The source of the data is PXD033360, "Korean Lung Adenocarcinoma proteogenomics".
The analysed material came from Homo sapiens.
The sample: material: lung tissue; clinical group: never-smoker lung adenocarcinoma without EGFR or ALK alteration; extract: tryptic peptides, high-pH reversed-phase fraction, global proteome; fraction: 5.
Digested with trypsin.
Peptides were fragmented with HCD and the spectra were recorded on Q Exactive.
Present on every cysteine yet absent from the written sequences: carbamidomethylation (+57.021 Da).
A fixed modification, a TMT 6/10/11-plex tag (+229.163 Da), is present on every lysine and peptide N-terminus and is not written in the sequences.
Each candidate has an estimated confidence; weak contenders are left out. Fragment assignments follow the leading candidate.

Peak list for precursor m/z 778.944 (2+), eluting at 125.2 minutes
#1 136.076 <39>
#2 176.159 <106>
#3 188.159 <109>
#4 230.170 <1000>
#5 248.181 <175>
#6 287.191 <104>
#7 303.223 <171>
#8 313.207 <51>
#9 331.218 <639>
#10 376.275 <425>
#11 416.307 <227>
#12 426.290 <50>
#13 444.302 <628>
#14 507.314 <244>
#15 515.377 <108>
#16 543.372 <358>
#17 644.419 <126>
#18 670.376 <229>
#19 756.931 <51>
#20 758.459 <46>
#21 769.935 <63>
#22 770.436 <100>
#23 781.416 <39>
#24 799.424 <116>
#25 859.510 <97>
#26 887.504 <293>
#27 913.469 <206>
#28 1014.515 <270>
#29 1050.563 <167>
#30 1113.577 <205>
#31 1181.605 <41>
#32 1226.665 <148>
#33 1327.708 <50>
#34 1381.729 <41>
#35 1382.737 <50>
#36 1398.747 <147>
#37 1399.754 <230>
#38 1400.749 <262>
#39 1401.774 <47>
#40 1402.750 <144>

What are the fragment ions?
230.170 [cleaved tag], 331.218 [b1], 444.302 [b2], 376.275 [y1], 543.372 [b3], 887.504 [b6], 1014.515 [y6], 507.314 [y2], 670.376 [y3], 416.307 [a2], 913.469 [y5], 1113.577 [y7], 303.223 [a1], 1050.563 [b7], 1226.665 [y8], 644.419 [b4], 799.424 [y4], 515.377 [a3], 770.436 [precursor-NH3²⁺], 859.510 [a6], 769.935 [precursor-H2O²⁺], 426.290 [b2-H2O], 758.459 [b5], 1181.605 [b8], 781.416 [y4-H2O], 136.076 [imm. Y]

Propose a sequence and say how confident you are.
TIVTNEYMK
Probability: 0.99

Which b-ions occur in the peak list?
b1, b2, b3, b4, b5, b6, b7 and b8.

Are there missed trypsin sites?
None were missed.

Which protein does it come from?
Phosphatidylinositol transfer protein beta isoform (PITPNB, P48739), residues 96 to 104.

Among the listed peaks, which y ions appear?
y1, y2, y3, y4, y5, y6, y7 and y8.